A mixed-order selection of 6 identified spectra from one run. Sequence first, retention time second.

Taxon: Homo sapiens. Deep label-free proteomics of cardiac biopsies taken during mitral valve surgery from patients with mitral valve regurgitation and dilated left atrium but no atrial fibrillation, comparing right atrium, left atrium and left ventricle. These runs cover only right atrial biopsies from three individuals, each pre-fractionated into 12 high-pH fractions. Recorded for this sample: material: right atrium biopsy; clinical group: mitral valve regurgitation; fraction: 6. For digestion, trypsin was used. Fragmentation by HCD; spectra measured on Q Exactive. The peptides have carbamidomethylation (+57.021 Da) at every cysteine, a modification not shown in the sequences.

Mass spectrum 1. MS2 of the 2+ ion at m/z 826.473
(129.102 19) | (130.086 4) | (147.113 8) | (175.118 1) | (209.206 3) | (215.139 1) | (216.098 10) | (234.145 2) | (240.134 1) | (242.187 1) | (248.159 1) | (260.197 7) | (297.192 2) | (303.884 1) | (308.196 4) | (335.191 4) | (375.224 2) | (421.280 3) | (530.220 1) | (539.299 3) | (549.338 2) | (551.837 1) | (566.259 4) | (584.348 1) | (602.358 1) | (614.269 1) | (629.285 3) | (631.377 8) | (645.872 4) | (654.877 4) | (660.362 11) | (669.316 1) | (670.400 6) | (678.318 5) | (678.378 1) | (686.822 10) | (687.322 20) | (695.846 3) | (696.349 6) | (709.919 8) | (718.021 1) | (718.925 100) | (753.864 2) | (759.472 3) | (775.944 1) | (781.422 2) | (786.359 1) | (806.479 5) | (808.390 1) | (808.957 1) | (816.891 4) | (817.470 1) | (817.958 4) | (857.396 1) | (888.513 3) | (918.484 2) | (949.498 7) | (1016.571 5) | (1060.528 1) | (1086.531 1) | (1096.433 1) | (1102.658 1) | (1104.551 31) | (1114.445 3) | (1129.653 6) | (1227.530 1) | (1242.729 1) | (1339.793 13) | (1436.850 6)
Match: TNPPLIQEKPAKTSK (prob. 0.99)
Peaks accounted for: 147.11 -> y_1, 234.15 -> y_2, 335.19 -> y_3, 631.38 -> y_6, 759.47 -> y_7, 888.51 -> y_8, 1016.57 -> y_9, 1129.65 -> y_10, 1242.73 -> y_11, 1339.79 -> y_12, 670.40 -> y_12^2, 1436.85 -> y_13, 718.93 -> y_13^2, 775.94 -> y_14^2, 216.10 -> b_2, 129.10 -> y_1-H2O, 130.09 -> y_1-NH3, 709.92 -> y_13-H2O^2, 817.47 -> precursor-H2O^2, 817.96 -> precursor-NH3^2, 297.19 -> internal KPA, 308.20 -> internal PPL, 421.28 -> internal PPLI, 549.34 -> internal PPLIQ, 678.38 -> internal PPLIQE
Eluted at 14.2 min

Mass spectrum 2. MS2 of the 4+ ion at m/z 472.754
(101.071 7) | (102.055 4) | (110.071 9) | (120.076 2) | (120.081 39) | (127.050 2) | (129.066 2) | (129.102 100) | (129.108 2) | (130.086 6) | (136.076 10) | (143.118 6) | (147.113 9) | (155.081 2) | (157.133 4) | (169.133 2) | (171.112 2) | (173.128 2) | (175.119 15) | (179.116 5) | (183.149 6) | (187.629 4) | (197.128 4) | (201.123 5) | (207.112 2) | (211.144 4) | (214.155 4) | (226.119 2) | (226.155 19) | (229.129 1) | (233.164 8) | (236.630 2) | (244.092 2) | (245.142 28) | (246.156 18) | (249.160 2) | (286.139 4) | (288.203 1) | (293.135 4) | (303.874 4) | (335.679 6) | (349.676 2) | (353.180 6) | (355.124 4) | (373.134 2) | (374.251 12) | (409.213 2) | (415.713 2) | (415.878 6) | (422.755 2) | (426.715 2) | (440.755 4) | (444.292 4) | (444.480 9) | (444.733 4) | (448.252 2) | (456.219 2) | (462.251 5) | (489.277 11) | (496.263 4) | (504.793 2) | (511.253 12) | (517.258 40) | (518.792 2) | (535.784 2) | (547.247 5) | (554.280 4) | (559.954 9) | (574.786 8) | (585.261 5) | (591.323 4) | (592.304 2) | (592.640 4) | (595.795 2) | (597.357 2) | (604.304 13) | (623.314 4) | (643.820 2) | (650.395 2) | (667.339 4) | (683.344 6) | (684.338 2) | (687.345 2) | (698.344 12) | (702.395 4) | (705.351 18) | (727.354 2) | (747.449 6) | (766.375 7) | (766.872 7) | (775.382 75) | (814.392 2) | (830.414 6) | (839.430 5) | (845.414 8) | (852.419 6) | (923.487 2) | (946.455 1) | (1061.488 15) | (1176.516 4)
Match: LPKPSRDELFTDDKAR (prob. 0.99)
Peaks accounted for: 175.12 -> y_1, 246.16 -> y_2, 374.25 -> y_3, 187.63 -> y_3^2, 489.28 -> y_4, 245.14 -> y_4^2, 604.30 -> y_5, 705.35 -> y_6, 353.18 -> y_6^2, 852.42 -> y_7, 426.72 -> y_7^2, 683.34 -> y_11^2, 775.38 -> y_13^2, 517.26 -> y_13^3, 839.43 -> y_14^2, 559.95 -> y_14^3, 592.30 -> y_15^3, 444.48 -> y_15^4, 211.14 -> b_2, 923.49 -> b_8, 462.25 -> b_8^2, 518.79 -> b_9^2, 229.13 -> y_2-NH3, 179.12 -> y_3-NH3^2, 236.63 -> y_4-NH3^2, 687.35 -> y_6-H2O, 766.38 -> y_13-H2O^2, 766.87 -> y_13-NH3^2, 183.15 -> a_2, 226.16 -> internal PK, 456.22 -> internal PSRD, 585.26 -> internal PSRDE, 698.34 -> internal PSRDEL, 102.06 -> imm. E, 120.08 -> imm. F, 444.73 -> y_15^4 isotope
Eluted at 22.7 min

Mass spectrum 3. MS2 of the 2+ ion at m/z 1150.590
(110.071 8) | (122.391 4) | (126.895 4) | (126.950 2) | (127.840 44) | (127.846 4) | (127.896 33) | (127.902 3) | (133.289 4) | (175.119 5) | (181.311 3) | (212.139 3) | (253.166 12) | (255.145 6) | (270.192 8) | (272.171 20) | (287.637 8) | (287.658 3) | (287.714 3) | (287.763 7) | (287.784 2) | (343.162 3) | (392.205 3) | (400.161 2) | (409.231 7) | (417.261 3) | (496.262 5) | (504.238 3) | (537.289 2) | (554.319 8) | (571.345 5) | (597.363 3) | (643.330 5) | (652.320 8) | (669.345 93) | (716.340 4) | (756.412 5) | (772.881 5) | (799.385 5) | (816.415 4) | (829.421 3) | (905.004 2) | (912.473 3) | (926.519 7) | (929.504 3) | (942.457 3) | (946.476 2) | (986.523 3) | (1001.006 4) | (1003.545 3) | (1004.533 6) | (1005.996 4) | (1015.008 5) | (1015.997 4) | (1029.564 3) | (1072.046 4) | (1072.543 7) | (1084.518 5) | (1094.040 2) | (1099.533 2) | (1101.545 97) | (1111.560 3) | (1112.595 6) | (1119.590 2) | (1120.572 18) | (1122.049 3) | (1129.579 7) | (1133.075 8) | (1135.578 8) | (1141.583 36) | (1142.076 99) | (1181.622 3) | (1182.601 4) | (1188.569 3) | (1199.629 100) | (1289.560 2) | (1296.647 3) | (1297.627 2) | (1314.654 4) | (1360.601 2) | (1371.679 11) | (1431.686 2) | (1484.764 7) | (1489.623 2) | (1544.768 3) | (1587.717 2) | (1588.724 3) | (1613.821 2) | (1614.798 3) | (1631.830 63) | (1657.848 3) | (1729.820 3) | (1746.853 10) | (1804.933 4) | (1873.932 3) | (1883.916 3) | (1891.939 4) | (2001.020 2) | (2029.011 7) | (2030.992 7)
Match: IRFHDFLGDSWGILFSHPR (prob. 0.99)
Peaks accounted for: 175.12 -> y_1, 272.17 -> y_2, 409.23 -> y_3, 496.26 -> y_4, 643.33 -> y_5, 756.41 -> y_6, 926.52 -> y_8, 1112.60 -> y_9, 1199.63 -> y_10, 1314.65 -> y_11, 1371.68 -> y_12, 1484.76 -> y_13, 1631.83 -> y_14, 1746.85 -> y_15, 1883.92 -> y_16, 942.46 -> y_16^2, 2030.99 -> y_17, 1016.00 -> y_17^2, 1094.04 -> y_18^2, 270.19 -> b_2, 417.26 -> b_3, 554.32 -> b_4, 669.35 -> b_5, 816.42 -> b_6, 929.50 -> b_7, 986.52 -> b_8, 1101.55 -> b_9, 1188.57 -> b_10, 1431.69 -> b_12, 716.34 -> b_12^2, 1544.77 -> b_13, 772.88 -> b_13^2, 1657.85 -> b_14, 829.42 -> b_14^2, 1804.93 -> b_15, 1891.94 -> b_16, 946.48 -> b_16^2, 2029.01 -> b_17, 1015.01 -> b_17^2, 255.15 -> y_2-NH3, 392.21 -> y_3-NH3, 1181.62 -> y_10-H2O, 1182.60 -> y_10-NH3, 1296.65 -> y_11-H2O, 1297.63 -> y_11-NH3, 1613.82 -> y_14-H2O, 1614.80 -> y_14-NH3, 1729.82 -> y_15-NH3, 253.17 -> b_2-NH3, 537.29 -> b_4-NH3, 652.32 -> b_5-NH3, 799.39 -> b_6-NH3, 912.47 -> b_7-NH3, 1084.52 -> b_9-NH3, 1873.93 -> b_16-H2O, 1006.00 -> b_17-H2O^2, 2001.02 -> a_17, 1141.58 -> precursor-H2O^2, 1142.08 -> precursor-NH3^2, 400.16 -> internal FHD, 110.07 -> imm. H
Eluted at 53.8 min

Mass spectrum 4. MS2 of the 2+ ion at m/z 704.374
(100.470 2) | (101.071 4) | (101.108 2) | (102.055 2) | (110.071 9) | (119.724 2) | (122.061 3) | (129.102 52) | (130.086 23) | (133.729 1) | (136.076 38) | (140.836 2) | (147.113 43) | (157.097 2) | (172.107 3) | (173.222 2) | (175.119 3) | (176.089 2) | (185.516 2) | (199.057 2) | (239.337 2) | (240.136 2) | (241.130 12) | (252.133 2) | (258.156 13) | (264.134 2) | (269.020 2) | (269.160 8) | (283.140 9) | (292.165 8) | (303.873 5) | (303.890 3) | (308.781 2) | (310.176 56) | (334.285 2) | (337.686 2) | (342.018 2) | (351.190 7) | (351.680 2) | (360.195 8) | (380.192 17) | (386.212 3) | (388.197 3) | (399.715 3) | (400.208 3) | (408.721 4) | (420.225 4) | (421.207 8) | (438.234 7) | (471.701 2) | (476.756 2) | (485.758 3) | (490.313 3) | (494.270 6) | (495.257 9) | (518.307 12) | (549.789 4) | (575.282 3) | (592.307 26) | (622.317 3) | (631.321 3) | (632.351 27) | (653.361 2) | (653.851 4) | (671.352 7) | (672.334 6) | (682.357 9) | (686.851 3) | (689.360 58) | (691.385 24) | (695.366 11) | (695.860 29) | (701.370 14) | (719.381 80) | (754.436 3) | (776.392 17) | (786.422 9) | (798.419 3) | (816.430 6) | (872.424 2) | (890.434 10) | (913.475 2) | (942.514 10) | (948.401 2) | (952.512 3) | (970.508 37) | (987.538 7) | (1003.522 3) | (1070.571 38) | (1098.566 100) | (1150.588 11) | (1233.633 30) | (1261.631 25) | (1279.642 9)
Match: TRFINSPPGQYK (prob. 0.99)
Peaks accounted for: 147.11 -> y_1, 310.18 -> y_2, 438.23 -> y_3, 495.26 -> y_4, 592.31 -> y_5, 689.36 -> y_6, 776.39 -> y_7, 890.43 -> y_8, 1003.52 -> y_9, 1150.59 -> y_10, 653.85 -> y_11^2, 258.16 -> b_2, 518.31 -> b_4, 632.35 -> b_5, 719.38 -> b_6, 360.20 -> b_6^2, 816.43 -> b_7, 408.72 -> b_7^2, 970.51 -> b_9, 485.76 -> b_9^2, 1098.57 -> b_10, 549.79 -> b_10^2, 1261.63 -> b_11, 631.32 -> b_11^2, 129.10 -> y_1-H2O, 130.09 -> y_1-NH3, 292.17 -> y_2-H2O, 420.23 -> y_3-H2O, 421.21 -> y_3-NH3, 575.28 -> y_5-NH3, 672.33 -> y_6-NH3, 872.42 -> y_8-H2O, 241.13 -> b_2-NH3, 388.20 -> b_3-NH3, 701.37 -> b_6-H2O, 351.19 -> b_6-H2O^2, 351.68 -> b_6-NH3^2, 798.42 -> b_7-H2O, 399.72 -> b_7-H2O^2, 400.21 -> b_7-NH3^2, 476.76 -> b_9-H2O^2, 622.32 -> b_11-H2O^2, 490.31 -> a_4, 691.39 -> a_6, 942.51 -> a_9, 1070.57 -> a_10, 1233.63 -> a_11, 695.37 -> precursor-H2O^2, 695.86 -> precursor-NH3^2, 252.13 -> internal PPG, 283.14 -> internal PGQ, 380.19 -> internal PPGQ, 101.07 -> imm. Q, 101.11 -> imm. K, 136.08 -> imm. Y
Eluted at 21.2 min

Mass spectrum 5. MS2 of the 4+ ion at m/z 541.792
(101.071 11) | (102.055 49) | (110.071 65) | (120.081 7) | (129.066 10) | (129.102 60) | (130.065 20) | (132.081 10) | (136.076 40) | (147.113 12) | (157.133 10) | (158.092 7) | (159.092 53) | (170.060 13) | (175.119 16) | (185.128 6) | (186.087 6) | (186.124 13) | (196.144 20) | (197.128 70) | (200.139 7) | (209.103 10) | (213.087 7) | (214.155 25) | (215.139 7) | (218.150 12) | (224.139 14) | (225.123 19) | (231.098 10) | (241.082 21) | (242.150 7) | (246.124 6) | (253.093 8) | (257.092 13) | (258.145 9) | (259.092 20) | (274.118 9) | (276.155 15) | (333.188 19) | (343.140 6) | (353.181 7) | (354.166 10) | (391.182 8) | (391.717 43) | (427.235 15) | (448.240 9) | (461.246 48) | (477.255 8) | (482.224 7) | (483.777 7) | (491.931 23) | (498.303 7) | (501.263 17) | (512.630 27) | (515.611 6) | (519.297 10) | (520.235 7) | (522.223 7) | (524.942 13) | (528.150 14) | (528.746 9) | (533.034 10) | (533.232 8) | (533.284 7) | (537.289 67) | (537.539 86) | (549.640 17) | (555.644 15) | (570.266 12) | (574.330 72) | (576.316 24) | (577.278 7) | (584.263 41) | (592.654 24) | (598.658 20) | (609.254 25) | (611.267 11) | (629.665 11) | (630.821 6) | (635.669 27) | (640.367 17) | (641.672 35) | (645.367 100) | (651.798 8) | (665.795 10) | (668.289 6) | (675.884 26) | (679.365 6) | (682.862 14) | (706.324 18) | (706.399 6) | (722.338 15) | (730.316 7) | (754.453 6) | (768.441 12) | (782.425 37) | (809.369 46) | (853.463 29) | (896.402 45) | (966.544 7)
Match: QLEEEGKAKNALAHALQSAR (prob. 0.99)
Peaks accounted for: 175.12 -> y_1, 333.19 -> y_3, 461.25 -> y_4, 574.33 -> y_5, 645.37 -> y_6, 782.43 -> y_7, 391.72 -> y_7^2, 853.46 -> y_8, 427.24 -> y_8^2, 966.54 -> y_9, 483.78 -> y_9^2, 519.30 -> y_10^2, 576.32 -> y_11^2, 640.37 -> y_12^2, 675.88 -> y_13^2, 768.44 -> y_15^2, 512.63 -> y_15^3, 555.64 -> y_16^3, 598.66 -> y_17^3, 641.67 -> y_18^3, 679.37 -> y_19^3, 242.15 -> b_2, 158.09 -> y_1-NH3, 224.14 -> b_2-H2O, 225.12 -> b_2-NH3, 353.18 -> b_3-H2O, 354.17 -> b_3-NH3, 482.22 -> b_4-H2O, 611.27 -> b_5-H2O, 668.29 -> b_6-H2O, 682.86 -> b_13-H2O^2, 101.07 -> a_1, 214.16 -> a_2, 537.29 -> precursor-H2O^4, 537.54 -> precursor-NH3^4, 157.13 -> internal AL-CO, 185.13 -> internal AL, 186.09 -> internal NA, 186.12 -> internal GK, 200.14 -> internal KA, 209.10 -> internal AH, 231.10 -> internal EE-CO, 241.08 -> internal EE-H2O, 259.09 -> internal EE, 102.06 -> imm. E, 110.07 -> imm. H
Eluted at 32.8 min

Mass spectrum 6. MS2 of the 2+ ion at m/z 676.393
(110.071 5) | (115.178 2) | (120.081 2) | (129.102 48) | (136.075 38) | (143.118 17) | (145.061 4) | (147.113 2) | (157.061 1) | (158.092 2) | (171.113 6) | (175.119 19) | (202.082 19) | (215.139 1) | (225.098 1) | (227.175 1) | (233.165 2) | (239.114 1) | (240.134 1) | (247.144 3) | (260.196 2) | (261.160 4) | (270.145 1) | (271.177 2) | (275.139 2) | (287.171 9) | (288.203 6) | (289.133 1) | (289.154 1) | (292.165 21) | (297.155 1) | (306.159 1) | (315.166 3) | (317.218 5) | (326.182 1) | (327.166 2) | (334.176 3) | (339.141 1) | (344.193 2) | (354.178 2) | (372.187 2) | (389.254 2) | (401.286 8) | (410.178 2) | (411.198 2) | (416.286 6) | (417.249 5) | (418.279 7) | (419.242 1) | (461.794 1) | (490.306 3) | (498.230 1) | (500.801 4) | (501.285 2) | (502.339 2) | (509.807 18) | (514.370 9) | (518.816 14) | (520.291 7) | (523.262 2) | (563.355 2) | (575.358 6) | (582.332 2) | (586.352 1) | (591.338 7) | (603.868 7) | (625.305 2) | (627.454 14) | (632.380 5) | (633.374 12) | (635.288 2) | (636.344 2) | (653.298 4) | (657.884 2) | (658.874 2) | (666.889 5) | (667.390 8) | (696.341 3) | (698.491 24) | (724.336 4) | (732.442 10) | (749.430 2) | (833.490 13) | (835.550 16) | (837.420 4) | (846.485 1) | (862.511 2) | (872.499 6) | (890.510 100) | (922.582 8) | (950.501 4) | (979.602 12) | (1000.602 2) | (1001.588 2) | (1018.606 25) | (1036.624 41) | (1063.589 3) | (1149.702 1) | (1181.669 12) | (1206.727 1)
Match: GIYKGTVLTLMR (prob. 0.99)
Peaks accounted for: 175.12 -> y_1, 306.16 -> y_2, 419.24 -> y_3, 520.29 -> y_4, 633.37 -> y_5, 732.44 -> y_6, 833.49 -> y_7, 417.25 -> y_7^2, 890.51 -> y_8, 1018.61 -> y_9, 509.81 -> y_9^2, 1181.67 -> y_10, 591.34 -> y_10^2, 171.11 -> b_2, 334.18 -> b_3, 158.09 -> y_1-NH3, 289.13 -> y_2-NH3, 872.50 -> y_8-H2O, 1000.60 -> y_9-H2O, 1001.59 -> y_9-NH3, 500.80 -> y_9-H2O^2, 582.33 -> y_10-H2O^2, 501.29 -> b_5-H2O, 143.12 -> a_2, 667.39 -> precursor-H2O^2, 215.14 -> internal LT, 287.17 -> internal KGT, 292.17 -> internal YK, 136.08 -> imm. Y
Probably co-isolated: SGGLGGSHALLLLR, charge 2, m/z 675.90; its peaks: 145.06 -> b_2, 202.08 -> b_3, 288.20 -> y_2, 315.17 -> b_4, 372.19 -> b_5, 401.29 -> y_3, 514.37 -> y_4, 627.45 -> y_5, 653.30 -> b_8, 698.49 -> y_6, 724.34 -> b_9, 835.55 -> y_7, 837.42 -> b_10, 922.58 -> y_8, 950.50 -> b_11, 979.60 -> y_9, 1036.62 -> y_10, 1063.59 -> b_12, 1149.70 -> y_11, 1206.73 -> y_12
Eluted at 38.7 min